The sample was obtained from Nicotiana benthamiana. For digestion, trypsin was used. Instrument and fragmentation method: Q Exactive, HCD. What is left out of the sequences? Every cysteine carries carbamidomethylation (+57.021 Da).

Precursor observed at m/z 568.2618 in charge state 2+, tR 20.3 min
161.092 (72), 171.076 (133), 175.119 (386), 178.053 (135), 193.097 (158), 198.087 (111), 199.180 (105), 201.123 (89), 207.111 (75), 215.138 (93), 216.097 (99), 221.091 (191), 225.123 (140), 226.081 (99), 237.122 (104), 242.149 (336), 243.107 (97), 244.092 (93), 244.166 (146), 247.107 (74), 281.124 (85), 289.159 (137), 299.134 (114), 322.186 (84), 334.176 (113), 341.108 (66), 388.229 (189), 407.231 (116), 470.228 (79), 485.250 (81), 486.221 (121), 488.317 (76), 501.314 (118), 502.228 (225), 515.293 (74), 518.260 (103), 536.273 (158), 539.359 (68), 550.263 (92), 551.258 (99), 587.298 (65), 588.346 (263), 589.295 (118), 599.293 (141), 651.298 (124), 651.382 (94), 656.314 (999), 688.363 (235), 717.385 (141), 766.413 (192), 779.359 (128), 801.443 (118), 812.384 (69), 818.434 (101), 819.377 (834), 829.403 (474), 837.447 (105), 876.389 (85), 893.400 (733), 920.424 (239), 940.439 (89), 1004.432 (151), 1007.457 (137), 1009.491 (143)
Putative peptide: AGSTYGNYFR
Probability correct: 0.99
Theoretical neutral mass: 1134.5094 Da
Precursor mass error: -0.3 ppm
Explained intensity: 30%
Bond coverage: 8 of 9
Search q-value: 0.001
Source protein: Chorismate synthase (LOC104231760, A0A1U7WWY9)
Residues: 55-64
Specificity: one end was not made by the enzyme
Order not fixed by the main ion series: A1-G2
What each peak is: 175.12 y1; 198.09 b3-H2O; 216.10 b3; 299.13 b4-H2O; 322.19 y2; 485.25 y3; 599.29 y4; 656.31 y5; 819.38 y6; 920.42 y7; 1007.46 y8